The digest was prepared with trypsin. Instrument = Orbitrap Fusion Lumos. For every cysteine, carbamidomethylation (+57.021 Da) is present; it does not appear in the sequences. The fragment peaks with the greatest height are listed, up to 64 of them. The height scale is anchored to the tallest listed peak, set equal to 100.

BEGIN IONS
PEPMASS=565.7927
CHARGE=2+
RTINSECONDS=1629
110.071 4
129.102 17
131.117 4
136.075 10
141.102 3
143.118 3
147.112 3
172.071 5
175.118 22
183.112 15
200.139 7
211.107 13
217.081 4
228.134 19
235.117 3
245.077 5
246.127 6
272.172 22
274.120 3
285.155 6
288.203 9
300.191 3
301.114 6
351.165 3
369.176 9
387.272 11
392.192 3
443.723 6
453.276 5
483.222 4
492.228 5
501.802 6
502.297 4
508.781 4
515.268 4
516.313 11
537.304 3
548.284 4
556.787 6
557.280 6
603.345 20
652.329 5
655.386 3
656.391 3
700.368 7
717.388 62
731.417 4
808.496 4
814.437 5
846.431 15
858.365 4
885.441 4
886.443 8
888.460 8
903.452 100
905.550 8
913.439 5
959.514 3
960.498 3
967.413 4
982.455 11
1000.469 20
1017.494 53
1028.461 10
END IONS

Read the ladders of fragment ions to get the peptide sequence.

Precursor at m/z 565.7927 and 2+, hence neutral mass 1129.571 Da.

y series | from C-terminus | start H2O + H+ (19.018):
y1 175.118: +156.100 = R
y2 288.203: +113.085 = L/I
y3 387.272: +99.069 = V
y4 516.313: +129.041 = E
y5 603.345: +87.032 = S
y6 717.388: +114.043 = N
y7 846.431: +129.043 = E
y8 903.452: +57.021 = G
y9 1017.494: +114.042 = N
Gap between the last y ion and the whole peptide (MH+): 113.08 = L/I

Starting from a proton (1.007), the b series reads from the N-terminus:
b2 228.134: +227.127 = a gap that could be A + R, or L/I + N, or Q + V
b3 285.155: +57.021 = G

So the match is INGENSEVIR, and its mass works out to 1129.573 Da. Telling L from I takes more than these masses.

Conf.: 99%
Marked peaks: 175.118 is y1 +R, 288.203 is y2 +I, 387.272 is y3 +V, 516.313 is y4 +E, 603.345 is y5 +S, 717.388 is y6 +N, 846.431 is y7 +E, 903.452 is y8 +G, 1017.494 is y9 +N, 228.134 is b2 +IN, 285.155 is b3 +G, 700.368 is y6-17, 885.441 is y8-18, 1000.469 is y9-17, 211.107 is b2-17, 200.139 is a2, 556.787 is prec-18(2+), 557.280 is prec-17(2+), 172.071 is int. NG, 217.081 is int. SE, 301.114 is int. NGE